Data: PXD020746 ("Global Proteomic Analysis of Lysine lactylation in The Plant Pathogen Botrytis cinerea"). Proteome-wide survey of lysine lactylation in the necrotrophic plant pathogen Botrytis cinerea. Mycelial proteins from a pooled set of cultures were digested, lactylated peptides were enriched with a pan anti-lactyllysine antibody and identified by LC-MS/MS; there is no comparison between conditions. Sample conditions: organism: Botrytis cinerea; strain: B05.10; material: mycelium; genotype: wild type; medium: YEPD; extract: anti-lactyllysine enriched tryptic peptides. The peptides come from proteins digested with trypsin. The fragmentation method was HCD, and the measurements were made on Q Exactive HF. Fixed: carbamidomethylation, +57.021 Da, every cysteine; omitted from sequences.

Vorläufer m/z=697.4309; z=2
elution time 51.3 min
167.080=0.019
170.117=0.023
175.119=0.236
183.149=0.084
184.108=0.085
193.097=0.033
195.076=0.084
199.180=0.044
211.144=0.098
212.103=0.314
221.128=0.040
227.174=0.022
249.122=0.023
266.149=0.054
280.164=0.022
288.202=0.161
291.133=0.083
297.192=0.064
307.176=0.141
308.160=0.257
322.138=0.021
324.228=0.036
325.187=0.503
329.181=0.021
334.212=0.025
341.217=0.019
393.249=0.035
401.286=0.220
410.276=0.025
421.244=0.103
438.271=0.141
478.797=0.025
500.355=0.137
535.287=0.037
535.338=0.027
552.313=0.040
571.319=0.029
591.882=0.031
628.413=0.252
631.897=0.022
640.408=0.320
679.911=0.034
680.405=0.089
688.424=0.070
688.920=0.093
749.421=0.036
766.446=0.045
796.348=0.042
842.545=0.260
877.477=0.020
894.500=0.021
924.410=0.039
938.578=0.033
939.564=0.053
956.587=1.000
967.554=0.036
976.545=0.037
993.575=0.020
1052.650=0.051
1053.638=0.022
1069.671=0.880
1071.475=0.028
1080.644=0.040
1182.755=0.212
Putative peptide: NPLLNK[hydroxyisobutyryl]QVLLR
Estimated probability: 90%
Modified residues: hydroxyisobutyrylation on K6 | Theoretical neutral mass: 1392.8453 Da | Intensity explained: 89% | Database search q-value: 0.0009 | Precursor neutral mass: 1392.847 Da | Residues the ladder does not order: none
Peak identities:
mz,ion
175.119,y1
288.202,y2
401.286,y3
500.355,y4
628.413,y5
842.545,y6
956.587,y7
478.797,y7^2+
1069.671,y8
535.338,y8^2+
1182.755,y9
591.882,y9^2+
640.408,y10^2+
212.103,b2
325.187,b3
438.271,b4
552.313,b5
766.446,b6
894.500,b7
993.575,b8
939.564,y7-NH3
1052.650,y8-NH3
631.897,y10-NH3^2+
195.076,b2-NH3
307.176,b3-H2O
308.160,b3-NH3
421.244,b4-NH3
535.287,b5-NH3
749.421,b6-NH3
877.477,b7-NH3
976.545,b8-NH3
184.108,a2
297.192,a3
410.276,a4
688.424,precursor-H2O^2+
688.920,precursor-NH3^2+
183.149,int(PL-CO)
199.180,int(LL-CO)
211.144,int(PL)
227.174,int(LL)
324.228,int(PLL)
329.181,int(NK[hydroxyisobutyryl])
341.217,int(LLN)